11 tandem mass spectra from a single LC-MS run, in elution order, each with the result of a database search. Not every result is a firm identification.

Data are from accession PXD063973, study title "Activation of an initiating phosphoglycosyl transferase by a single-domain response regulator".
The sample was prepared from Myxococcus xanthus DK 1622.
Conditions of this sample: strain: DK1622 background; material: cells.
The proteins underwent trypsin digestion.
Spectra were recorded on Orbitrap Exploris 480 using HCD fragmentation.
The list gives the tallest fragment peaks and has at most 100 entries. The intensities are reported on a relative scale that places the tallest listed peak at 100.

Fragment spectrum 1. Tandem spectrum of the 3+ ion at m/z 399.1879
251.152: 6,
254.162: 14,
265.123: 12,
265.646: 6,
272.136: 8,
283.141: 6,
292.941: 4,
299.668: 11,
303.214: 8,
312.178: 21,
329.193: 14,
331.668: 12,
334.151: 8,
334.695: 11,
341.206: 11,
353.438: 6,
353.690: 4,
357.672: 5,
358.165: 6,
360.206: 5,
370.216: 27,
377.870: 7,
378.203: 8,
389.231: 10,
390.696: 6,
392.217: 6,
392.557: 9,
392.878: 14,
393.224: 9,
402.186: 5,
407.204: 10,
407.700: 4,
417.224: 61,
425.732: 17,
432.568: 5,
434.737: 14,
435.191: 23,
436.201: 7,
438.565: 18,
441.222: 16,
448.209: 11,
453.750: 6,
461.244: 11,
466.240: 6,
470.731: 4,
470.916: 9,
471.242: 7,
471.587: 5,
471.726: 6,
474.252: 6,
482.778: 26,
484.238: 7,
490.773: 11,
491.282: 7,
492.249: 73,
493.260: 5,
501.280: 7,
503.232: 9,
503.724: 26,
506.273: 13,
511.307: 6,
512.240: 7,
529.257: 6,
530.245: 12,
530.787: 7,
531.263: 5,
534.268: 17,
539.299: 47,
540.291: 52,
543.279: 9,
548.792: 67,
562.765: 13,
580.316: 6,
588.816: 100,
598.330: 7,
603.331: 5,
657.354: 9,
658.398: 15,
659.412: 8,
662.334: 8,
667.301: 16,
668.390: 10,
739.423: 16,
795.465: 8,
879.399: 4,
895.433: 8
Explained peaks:
265.123 → y2 +VM[Oxidation]
402.186 → y3 +H
530.245 → y5 +GA
667.301 → y6 +H
334.151 → y6^2+
390.696 → y7^2+ +I
448.209 → y8^2+ +D
512.240 → y9^2+ +Q
562.765 → y10^2+ +T
529.257 → b5
466.240 → y5-CH4SO
503.232 → y9-H2O^2+
503.724 → y9-NH3^2+
283.141 → b3-H2O
Candidates:
#1 ATQDIHGAHVM[Oxidation] (0.90)
Order not shown by the fragments: G7-A8, V10-M11

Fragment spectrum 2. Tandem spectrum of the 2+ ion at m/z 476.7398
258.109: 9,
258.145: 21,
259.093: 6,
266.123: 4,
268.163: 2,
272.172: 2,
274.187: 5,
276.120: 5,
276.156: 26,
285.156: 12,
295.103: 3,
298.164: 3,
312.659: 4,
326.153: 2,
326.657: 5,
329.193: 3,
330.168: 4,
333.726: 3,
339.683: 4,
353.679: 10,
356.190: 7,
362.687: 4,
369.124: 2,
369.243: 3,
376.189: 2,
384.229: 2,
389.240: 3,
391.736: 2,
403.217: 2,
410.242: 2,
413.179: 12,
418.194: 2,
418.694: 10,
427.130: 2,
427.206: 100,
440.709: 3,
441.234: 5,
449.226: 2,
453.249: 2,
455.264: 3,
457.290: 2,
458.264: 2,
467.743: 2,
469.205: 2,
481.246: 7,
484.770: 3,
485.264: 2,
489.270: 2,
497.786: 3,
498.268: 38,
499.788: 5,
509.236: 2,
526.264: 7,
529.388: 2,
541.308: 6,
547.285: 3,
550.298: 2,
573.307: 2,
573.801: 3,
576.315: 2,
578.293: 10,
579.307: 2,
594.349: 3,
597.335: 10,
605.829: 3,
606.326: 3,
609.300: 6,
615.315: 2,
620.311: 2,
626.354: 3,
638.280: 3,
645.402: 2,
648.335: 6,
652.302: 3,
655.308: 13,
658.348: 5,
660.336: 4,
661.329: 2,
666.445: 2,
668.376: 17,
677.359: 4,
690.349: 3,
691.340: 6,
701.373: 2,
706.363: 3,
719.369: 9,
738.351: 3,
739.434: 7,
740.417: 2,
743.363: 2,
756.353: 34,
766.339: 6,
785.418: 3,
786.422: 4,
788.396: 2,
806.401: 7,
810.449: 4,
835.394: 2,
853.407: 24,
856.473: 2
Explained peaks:
276.120 → y2 +QE
413.179 → y3 +H
526.264 → y4 +L
655.308 → y5 +E
756.353 → y6 +T
853.407 → y7 +P
427.206 → y7^2+
677.359 → b6
403.217 → b7^2+ +Q
258.109 → y2-H2O
259.093 → y2-NH3
509.236 → y4-NH3
638.280 → y5-NH3
835.394 → y7-H2O
418.694 → y7-NH3^2+
788.396 → b7-NH3
441.234 → internal PTEL
578.293 → internal PTELH
Candidates:
#1 VPTELHQE (0.99)
Order not shown by the fragments: none

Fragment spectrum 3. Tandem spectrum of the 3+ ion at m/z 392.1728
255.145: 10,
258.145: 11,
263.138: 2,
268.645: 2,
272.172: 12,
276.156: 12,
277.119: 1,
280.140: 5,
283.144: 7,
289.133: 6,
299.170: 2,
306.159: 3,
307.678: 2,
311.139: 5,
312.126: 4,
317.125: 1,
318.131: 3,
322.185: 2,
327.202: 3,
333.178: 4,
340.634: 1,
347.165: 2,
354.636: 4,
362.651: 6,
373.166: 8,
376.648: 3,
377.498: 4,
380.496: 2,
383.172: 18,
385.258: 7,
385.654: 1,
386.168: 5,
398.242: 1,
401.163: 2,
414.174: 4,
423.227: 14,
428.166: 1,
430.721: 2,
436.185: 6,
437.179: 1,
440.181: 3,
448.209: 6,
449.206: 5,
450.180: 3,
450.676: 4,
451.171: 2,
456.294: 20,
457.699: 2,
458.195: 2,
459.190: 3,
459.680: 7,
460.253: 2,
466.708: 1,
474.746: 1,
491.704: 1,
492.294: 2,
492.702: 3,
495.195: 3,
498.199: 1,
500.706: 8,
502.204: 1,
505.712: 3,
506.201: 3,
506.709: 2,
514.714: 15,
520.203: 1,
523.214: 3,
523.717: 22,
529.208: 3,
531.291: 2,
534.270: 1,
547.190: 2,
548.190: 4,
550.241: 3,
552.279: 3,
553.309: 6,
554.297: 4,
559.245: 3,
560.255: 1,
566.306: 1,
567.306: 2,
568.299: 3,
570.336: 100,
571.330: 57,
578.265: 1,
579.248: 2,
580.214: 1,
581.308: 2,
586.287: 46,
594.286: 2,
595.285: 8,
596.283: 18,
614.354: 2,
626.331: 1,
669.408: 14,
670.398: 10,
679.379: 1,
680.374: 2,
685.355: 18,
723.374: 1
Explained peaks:
276.156 → y2 +EK
423.227 → y3 +F
466.708 → y8^2+
523.717 → y9^2+ +N
559.245 → y10^2+ +A
373.166 → y10^3+
580.214 → b6
258.145 → y2-H2O
401.163 → y7-H2O^2+
457.699 → y8-H2O^2+
458.195 → y8-NH3^2+
514.714 → y9-H2O^2+
550.241 → y10-H2O^2+
386.168 → precursor-H2O^3+
Candidates:
#1 GANLEGATFEK and a calcium ion in place of two protons (+37.947 Da), position not fixed by the fragments (0.30)
#2 something unlisted (0.70)

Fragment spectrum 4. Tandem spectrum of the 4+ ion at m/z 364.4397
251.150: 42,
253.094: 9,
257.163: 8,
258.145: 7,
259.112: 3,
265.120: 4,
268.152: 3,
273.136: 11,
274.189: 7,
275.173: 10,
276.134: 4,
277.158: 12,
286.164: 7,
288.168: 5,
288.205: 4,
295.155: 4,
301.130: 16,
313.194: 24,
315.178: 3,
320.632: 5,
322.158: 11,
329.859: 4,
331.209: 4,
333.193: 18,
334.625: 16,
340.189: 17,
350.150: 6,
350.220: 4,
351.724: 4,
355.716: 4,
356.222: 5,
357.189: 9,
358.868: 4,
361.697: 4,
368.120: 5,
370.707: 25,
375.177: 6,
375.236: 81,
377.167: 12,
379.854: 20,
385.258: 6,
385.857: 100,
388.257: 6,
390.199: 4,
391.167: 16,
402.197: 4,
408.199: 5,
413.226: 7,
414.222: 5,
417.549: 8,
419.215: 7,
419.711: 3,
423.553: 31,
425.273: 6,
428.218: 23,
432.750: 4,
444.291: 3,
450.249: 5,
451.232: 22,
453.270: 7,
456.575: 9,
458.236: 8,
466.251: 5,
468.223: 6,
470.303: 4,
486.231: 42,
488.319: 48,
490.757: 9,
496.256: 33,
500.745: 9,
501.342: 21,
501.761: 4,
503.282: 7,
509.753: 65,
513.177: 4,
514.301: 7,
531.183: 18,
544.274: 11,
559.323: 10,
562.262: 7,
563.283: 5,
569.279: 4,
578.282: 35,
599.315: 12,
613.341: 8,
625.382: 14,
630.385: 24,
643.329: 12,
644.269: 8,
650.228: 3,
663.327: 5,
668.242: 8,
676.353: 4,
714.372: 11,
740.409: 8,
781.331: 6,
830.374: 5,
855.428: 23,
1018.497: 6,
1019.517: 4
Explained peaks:
274.189 → y2 +VR
375.236 → y3 +T
488.319 → y4 +I
625.382 → y5 +H
313.194 → y5^2+
740.409 → y6 +D
370.707 → y6^2+
855.428 → y7 +N[Deamidated]
428.218 → y7^2+
1018.497 → y8 +Y
509.753 → y8^2+
578.282 → y9^2+ +H
385.857 → y9^3+
423.553 → y10^3+ +I
456.575 → y11^3+ +V
830.374 → b7
257.163 → y2-NH3
361.697 → y6-H2O^2+
419.215 → y7-H2O^2+
419.711 → y7-NH3^2+
500.745 → y8-H2O^2+
569.279 → y9-H2O^2+
251.150 → internal IH
253.094 → internal DH
273.136 → internal HY-CO
301.130 → internal HY
350.220 → internal VIH
368.120 → internal N[Deamidated]DH
531.183 → internal HYN[Deamidated]D
Candidates:
#1 SVIHYN[Deamidated]DHITVR (0.99)
Order not shown by the fragments: V11-R12

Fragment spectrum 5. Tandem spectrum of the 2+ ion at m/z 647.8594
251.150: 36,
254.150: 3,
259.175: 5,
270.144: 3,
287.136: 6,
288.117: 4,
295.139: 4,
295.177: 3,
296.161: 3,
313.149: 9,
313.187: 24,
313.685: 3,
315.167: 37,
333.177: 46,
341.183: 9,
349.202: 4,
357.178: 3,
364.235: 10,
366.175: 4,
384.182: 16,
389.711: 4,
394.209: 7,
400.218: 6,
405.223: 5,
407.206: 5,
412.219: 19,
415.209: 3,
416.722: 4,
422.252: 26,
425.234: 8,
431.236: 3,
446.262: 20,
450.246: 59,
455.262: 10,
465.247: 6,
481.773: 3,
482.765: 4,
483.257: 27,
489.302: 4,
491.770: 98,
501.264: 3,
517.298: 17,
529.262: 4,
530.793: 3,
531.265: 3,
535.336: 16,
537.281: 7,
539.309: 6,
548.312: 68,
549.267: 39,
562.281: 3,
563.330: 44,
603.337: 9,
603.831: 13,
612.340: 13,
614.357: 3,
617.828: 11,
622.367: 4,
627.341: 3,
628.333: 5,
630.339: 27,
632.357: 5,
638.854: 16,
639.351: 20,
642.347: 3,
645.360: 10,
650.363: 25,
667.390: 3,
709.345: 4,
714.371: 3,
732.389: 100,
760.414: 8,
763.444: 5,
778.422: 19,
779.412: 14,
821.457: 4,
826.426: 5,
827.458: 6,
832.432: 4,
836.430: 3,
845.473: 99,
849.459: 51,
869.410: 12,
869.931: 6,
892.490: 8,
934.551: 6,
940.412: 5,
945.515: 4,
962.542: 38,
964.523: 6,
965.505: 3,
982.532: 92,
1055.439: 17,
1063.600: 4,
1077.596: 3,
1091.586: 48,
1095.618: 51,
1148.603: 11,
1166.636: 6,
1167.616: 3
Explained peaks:
333.177 → y3 +EGK
446.262 → y4 +L
517.298 → y5 +A
645.360 → y6 +Q
732.389 → y7 +S
845.473 → y8 +L
982.532 → y9 +H
491.770 → y9^2+
1095.618 → y10 +L
548.312 → y10^2+
612.340 → y11^2+ +Q
313.187 → b3 +AQL
450.246 → b4 +H
563.330 → b5 +L
650.363 → b6 +S
778.422 → b7 +Q
389.711 → b7^2+
849.459 → b8 +A
425.234 → b8^2+
962.542 → b9 +L
481.773 → b9^2+
1091.586 → b10 +E
1148.603 → b11 +G
315.167 → y3-H2O
627.341 → y6-H2O
628.333 → y6-NH3
827.458 → y8-H2O
964.523 → y9-H2O
965.505 → y9-NH3
482.765 → y9-H2O^2+
483.257 → y9-NH3^2+
1077.596 → y10-H2O
539.309 → y10-H2O^2+
603.337 → y11-H2O^2+
603.831 → y11-NH3^2+
295.177 → b3-H2O
296.161 → b3-NH3
632.357 → b6-H2O
760.414 → b7-H2O
832.432 → b8-NH3
416.722 → b8-NH3^2+
945.515 → b9-NH3
422.252 → a4
535.336 → a5
622.367 → a6
934.551 → a9
638.854 → precursor-H2O^2+
639.351 → precursor-NH3^2+
251.150 → internal LH
287.136 → internal SQA
364.235 → internal LHL
400.218 → internal LSQA
Candidates:
#1 AQLHLSQALEGK (0.99)
Order not shown by the fragments: none

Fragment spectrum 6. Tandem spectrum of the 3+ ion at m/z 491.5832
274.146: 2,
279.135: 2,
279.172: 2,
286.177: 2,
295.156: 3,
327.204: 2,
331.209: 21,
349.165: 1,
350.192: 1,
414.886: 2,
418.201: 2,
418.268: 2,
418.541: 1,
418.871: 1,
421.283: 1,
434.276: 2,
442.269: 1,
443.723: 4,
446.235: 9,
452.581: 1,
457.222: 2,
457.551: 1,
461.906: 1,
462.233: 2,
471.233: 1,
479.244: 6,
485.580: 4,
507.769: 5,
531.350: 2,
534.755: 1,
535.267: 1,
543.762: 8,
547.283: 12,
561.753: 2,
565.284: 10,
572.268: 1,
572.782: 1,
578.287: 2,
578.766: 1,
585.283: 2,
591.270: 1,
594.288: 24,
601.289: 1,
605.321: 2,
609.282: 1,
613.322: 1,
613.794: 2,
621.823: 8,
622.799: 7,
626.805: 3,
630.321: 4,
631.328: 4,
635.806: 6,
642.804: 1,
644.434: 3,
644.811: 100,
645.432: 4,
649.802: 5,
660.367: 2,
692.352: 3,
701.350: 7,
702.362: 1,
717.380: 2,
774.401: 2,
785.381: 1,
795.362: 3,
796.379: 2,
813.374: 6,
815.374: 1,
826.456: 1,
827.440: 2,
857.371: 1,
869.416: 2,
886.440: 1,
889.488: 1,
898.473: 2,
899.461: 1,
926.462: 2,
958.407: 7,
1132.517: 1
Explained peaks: no assignments
Candidates: no peptide assigned

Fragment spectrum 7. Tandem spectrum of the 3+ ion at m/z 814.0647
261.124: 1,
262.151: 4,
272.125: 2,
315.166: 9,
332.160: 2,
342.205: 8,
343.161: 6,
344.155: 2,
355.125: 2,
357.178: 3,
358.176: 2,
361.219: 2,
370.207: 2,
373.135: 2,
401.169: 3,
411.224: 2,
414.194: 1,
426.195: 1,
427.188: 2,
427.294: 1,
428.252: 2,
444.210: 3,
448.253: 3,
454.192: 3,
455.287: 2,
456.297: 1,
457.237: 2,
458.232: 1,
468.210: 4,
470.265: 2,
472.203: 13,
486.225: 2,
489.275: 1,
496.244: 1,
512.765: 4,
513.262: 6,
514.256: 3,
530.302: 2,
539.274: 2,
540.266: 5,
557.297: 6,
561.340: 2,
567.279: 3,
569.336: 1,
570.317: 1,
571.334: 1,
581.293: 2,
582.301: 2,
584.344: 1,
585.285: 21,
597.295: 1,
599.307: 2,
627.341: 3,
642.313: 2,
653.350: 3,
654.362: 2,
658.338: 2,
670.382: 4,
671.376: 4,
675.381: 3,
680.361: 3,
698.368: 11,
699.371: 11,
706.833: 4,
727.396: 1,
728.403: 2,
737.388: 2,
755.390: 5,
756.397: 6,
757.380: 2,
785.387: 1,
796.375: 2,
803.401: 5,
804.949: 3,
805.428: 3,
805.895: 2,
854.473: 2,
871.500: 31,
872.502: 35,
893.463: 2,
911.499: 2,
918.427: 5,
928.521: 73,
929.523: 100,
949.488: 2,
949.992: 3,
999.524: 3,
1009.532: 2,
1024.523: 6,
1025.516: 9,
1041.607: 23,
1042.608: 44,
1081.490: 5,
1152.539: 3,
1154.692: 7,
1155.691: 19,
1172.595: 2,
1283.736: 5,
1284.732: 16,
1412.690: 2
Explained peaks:
530.302 → y4
803.401 → y7 +GSE
918.427 → y8 +D
1081.490 → y9 +Y
1152.539 → y10 +A
706.833 → y12^2+ +PY
370.207 → b5
584.344 → b7 +LT
699.371 → b8 +D
642.313 → y5-NH3
785.387 → y7-H2O
1009.532 → b12-H2O
671.376 → a8
Candidates:
#1 AAGGILTDLGGTPYAYDGSELQNR as its M+1 isotope (0.90)
Order not shown by the fragments: A1-I5, L6-T7, L9-T12, P13-Y14, G18-E20, L21-R24

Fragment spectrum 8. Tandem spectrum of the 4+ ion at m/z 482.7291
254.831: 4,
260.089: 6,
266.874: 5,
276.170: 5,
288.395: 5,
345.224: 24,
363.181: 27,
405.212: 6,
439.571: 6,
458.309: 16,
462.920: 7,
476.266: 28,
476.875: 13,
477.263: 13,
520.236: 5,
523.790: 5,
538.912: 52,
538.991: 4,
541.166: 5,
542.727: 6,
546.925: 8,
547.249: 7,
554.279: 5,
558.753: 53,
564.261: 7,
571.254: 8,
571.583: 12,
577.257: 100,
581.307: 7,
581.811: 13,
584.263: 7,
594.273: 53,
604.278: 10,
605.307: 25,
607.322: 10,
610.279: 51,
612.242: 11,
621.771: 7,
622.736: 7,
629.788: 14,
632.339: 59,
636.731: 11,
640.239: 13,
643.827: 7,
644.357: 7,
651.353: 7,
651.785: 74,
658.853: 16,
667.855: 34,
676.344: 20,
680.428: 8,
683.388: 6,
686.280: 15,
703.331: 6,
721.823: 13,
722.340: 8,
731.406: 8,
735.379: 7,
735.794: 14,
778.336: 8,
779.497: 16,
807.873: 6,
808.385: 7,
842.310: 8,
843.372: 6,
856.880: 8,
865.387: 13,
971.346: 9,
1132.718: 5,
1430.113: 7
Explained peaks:
345.224 → y3 +VAR
458.309 → y4 +L
564.261 → y10^2+
629.788 → y11^2+ +M
807.873 → y15^2+
865.387 → y16^2+ +D
520.236 → y9-NH3^2+
856.880 → y16-NH3^2+
Candidates:
#1 VVDGDAIMAIC[Carbamidomethyl]TGELVAR, carrying a calcium ion in place of two protons (+37.947 Da) at an undetermined site (0.40)
#2 something unlisted (0.60)

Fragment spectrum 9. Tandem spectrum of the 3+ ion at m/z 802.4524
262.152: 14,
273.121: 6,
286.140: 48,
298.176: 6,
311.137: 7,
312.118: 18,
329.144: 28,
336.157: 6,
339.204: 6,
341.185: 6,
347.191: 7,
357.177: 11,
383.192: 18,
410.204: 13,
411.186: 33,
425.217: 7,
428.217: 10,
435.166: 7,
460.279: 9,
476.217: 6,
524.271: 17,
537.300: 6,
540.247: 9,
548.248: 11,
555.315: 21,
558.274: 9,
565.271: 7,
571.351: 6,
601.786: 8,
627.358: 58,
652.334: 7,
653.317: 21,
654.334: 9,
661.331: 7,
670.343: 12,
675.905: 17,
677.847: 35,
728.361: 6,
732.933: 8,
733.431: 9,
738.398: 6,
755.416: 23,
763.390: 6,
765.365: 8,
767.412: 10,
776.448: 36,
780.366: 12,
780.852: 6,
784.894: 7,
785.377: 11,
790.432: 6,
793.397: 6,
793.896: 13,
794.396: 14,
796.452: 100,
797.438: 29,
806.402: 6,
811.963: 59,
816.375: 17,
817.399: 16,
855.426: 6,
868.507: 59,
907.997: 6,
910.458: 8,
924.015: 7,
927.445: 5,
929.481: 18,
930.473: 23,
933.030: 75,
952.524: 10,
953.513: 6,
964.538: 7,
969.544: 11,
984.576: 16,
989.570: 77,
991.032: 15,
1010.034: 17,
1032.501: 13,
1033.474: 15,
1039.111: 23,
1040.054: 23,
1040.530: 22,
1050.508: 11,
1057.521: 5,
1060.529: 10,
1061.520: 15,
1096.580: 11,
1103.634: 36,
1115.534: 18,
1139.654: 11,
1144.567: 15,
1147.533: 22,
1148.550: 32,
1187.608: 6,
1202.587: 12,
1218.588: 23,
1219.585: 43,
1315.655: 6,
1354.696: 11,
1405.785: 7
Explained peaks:
347.191 → y3 +EAK
460.279 → y4 +I
984.576 → y10
675.905 → y13^2+ +PLR
732.933 → y14^2+ +N
776.448 → y15^2+ +S
811.963 → y16^2+ +A
868.507 → y17^2+ +L
933.030 → y18^2+ +E
989.570 → y19^2+ +L
1039.111 → y20^2+ +V
1103.634 → y21^2+ +E
329.144 → b3 +QAE
428.217 → b4 +V
670.343 → b6 +LE
924.015 → y18-H2O^2+
311.137 → b3-H2O
312.118 → b3-NH3
410.204 → b4-H2O
411.186 → b4-NH3
524.271 → b5-NH3
652.334 → b6-H2O
653.317 → b6-NH3
907.997 → b18-H2O^2+
964.538 → b19-H2O^2+
796.452 → precursor-H2O^3+
273.121 → internal ASN
341.185 → internal PSVG
733.431 → y14^2+ isotope
Candidates:
#1 QAEVLELASNPLRPSVGAIIEAK (0.99)
Order not shown by the fragments: Q1-A2, P11-R13, P14-I19, E21-K23

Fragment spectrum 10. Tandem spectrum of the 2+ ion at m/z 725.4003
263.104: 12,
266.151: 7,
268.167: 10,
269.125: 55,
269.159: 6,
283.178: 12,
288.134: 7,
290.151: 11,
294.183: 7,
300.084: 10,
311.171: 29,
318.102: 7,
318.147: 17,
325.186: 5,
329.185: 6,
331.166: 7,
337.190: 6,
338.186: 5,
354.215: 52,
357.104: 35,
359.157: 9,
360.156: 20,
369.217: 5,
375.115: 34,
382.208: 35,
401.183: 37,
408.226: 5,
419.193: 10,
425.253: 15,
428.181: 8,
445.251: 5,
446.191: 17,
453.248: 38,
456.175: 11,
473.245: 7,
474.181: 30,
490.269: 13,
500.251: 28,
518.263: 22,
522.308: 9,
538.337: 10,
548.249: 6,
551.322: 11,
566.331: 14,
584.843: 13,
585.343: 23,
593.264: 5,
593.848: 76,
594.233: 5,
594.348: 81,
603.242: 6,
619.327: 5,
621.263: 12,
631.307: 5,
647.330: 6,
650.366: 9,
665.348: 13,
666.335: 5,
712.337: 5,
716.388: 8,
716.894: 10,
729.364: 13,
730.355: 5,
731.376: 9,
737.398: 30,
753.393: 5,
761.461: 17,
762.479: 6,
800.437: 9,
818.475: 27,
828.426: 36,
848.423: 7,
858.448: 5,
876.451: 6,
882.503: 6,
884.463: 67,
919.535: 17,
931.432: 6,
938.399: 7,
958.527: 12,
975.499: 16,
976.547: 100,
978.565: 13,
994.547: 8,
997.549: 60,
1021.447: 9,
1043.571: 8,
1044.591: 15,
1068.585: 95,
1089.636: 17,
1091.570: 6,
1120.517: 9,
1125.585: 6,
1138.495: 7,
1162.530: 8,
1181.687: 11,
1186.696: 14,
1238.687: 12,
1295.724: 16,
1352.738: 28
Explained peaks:
522.308 → y4
650.366 → y5 +Q
737.398 → y6 +S
884.463 → y7 +F
997.549 → y8 +L
1068.585 → y9 +A
1181.687 → y10 +I
1238.687 → y11 +G
1295.724 → y12 +G
1352.738 → y13 +G
269.125 → b4
382.208 → b5 +I
453.248 → b6 +A
566.331 → b7 +L
800.437 → b9 +FS
490.269 → y8-H2O^2+
354.215 → a5
425.253 → a6
538.337 → a7
716.388 → precursor-H2O^2+
716.894 → precursor-NH3^2+
Candidates:
#1 PGGGIALFSQSFIR (0.90)
Order not shown by the fragments: S11-R14

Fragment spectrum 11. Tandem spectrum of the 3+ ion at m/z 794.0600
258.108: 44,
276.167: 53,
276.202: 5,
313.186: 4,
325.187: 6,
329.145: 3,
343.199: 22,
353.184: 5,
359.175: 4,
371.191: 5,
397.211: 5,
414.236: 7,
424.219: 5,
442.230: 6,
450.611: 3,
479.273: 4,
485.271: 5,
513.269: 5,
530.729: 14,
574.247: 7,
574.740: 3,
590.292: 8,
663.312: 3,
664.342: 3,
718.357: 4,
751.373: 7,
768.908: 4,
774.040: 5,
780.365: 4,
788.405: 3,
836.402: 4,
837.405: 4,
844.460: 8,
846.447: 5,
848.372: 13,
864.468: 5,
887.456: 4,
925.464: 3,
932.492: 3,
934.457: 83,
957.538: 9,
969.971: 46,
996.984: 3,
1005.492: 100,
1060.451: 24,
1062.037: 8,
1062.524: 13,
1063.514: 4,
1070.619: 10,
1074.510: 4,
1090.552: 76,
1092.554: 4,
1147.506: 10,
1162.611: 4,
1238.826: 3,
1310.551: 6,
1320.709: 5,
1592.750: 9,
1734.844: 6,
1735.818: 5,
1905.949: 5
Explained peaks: no assignments
Candidates: unassigned